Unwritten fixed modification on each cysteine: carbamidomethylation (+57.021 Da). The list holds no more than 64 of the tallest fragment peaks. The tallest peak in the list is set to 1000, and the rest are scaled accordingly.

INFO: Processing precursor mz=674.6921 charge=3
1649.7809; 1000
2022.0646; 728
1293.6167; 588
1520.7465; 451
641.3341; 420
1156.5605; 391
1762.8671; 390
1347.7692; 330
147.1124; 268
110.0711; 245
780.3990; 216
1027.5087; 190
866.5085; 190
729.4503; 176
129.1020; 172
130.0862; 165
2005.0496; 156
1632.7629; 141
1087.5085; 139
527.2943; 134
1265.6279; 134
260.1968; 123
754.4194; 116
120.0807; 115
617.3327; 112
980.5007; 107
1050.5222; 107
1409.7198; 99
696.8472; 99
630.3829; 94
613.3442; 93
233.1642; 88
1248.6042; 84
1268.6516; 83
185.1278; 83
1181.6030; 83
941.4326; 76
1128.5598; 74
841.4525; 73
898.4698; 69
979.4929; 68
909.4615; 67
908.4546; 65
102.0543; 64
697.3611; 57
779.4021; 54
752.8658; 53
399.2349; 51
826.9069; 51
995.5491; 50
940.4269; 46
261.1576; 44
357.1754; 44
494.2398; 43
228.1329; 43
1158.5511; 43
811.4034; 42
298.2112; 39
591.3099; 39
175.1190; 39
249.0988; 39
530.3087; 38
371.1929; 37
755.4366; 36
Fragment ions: 1649.7809 b14 | 2022.0646 prec | 1293.6167 b11 | 1520.7465 b13 | 641.3341 b5 | 1156.5605 b10 | 1762.8671 b15 | 147.1124 y1 | 110.0711 immonium H | 1027.5087 b9 | 866.5085 y7 | 729.4503 y6 | 129.1020 y1-H2O | 130.0862 y1-NH3 | 1632.7629 b14-NH3 | 527.2943 b4 | 1265.6279 a11 | 260.1968 y2 | 754.4194 b6 | 696.8472 b12²⁺ | 630.3829 y5 | 613.3442 a5 | 1268.6516 y11 | 1181.6030 y10 | 1128.5598 a10 | 841.4525 b7 | 898.4698 b8 | 102.0543 immonium E | 399.2349 b3 | 995.5491 y8 | 357.1754 internal VQE | 228.1329 internal NL | 591.3099 y10²⁺ | 371.1929 internal LEQ
Best candidate: RLEQNLSGEEHVQELLK [high]
Molecular formula: C86H144N26O30; Mass error: +0.1 ppm; Explained intensity: 73%; Bonds covered: 14 of 16; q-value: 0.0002; Neutral mass: 2021.054 Da; Order taken from the database: R1-E3

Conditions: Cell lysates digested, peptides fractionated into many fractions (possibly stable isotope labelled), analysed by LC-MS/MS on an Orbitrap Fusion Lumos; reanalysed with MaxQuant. Experimental condition: material: cells. The digesting enzyme was trypsin. Instrument of acquisition: Orbitrap Fusion Lumos.